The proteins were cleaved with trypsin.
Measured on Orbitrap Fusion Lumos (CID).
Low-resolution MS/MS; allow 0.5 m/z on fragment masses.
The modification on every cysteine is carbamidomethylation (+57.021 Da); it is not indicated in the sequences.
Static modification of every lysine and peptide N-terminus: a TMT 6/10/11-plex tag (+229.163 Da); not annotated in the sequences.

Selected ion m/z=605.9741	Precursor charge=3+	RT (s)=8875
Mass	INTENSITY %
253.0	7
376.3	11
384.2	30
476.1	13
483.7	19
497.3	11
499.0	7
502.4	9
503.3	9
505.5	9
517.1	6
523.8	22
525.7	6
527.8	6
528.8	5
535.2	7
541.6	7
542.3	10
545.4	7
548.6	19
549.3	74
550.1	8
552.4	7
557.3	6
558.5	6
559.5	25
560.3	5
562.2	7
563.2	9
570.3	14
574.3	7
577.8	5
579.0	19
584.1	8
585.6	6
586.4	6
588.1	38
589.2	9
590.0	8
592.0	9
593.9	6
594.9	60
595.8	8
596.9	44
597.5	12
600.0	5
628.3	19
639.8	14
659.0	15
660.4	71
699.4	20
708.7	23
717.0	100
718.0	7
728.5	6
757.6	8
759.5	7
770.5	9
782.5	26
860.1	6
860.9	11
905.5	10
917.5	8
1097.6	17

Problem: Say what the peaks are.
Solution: 717.0 b11^2+, 660.4 b10^2+, 594.9 b9^2+, 588.1 y10^2+, 384.2 y3, 782.5 b12^2+, 559.5 b8^2+, 708.7 y12^2+, 523.8 y9^2+ or b7^2+, 699.4 y6, 579.0 y10-18^2+, 628.3 y5, 497.3 y4, 770.5 b5 or y7, 917.5 y8, 253.0 y2

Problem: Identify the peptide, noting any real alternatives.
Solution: GNQLQEFAAMLMPH - 0.99

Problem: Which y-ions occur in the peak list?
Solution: y2, y3, y4, y5, y6, y8, y10 and y12.